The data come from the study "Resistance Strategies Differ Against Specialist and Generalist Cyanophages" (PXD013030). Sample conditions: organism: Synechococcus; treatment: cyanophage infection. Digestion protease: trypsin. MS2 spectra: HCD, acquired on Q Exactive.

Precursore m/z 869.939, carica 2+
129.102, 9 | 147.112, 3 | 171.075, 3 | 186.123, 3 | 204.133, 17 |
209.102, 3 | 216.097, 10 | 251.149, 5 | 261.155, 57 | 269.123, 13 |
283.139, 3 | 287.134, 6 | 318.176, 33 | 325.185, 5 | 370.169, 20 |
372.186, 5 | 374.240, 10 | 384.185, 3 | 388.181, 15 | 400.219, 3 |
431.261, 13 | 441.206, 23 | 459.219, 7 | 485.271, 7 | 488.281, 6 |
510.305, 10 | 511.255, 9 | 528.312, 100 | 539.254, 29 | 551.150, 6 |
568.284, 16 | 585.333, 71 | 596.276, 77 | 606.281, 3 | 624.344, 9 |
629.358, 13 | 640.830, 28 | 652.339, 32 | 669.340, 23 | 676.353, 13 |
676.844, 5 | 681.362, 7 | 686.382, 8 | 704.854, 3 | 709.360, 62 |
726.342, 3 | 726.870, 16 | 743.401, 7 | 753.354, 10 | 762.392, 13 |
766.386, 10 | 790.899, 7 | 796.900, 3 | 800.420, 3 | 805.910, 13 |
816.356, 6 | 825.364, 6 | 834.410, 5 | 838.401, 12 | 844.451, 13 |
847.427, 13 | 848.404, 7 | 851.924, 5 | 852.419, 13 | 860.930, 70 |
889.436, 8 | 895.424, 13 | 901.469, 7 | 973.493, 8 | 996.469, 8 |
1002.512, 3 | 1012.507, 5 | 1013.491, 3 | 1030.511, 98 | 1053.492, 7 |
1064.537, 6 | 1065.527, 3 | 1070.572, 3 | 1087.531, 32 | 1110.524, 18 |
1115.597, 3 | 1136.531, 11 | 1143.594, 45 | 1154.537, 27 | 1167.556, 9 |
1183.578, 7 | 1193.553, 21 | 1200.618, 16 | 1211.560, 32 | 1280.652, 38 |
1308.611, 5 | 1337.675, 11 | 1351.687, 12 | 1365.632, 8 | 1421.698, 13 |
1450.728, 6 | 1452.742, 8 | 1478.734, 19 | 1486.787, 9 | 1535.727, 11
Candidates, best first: {"[+57.0215]-ASATAHIGETNTPGLGGK": 0.60, "another sequence or form": 0.40}
Precursor neutral mass: 1737.863 Da
Assigned peaks: 129.102 [y1-H2O], 147.112 [y1], 186.123 [y2-H2O], 204.133 [y2], 209.102 [internal AH], 216.097 [b2], 251.149 [internal HI], 261.155 [y3], 269.123 [b3-H2O], 287.134 [b3], 325.185 [internal PGLG], 370.169 [b4-H2O], 374.240 [y4], 388.181 [b4], 431.261 [y5], 441.206 [b5-H2O], 459.219 [b5], 528.312 [y6], 568.284 [a6], 596.276 [b6], 606.281 [b12++], 629.358 [y7], 640.830 [y13++], 676.353 [y14++], 681.362 [a7], 709.360 [b7], 726.870 [y15++], 743.401 [y8], 762.392 [y16++], 766.386 [b8], 805.910 [y17++], 844.451 [y9], 860.930 [parent-H2O++], 895.424 [b9], 973.493 [y10], 996.469 [b10], 1012.507 [y11-H2O], 1013.491 [y11-NH3], 1030.511 [y11], 1110.524 [b11], 1143.594 [y12], 1193.553 [b12-H2O], 1211.560 [b12], 1280.652 [y13], 1308.611 [b13], 1351.687 [y14], 1365.632 [b14], 1452.742 [y15], 1535.727 [b16]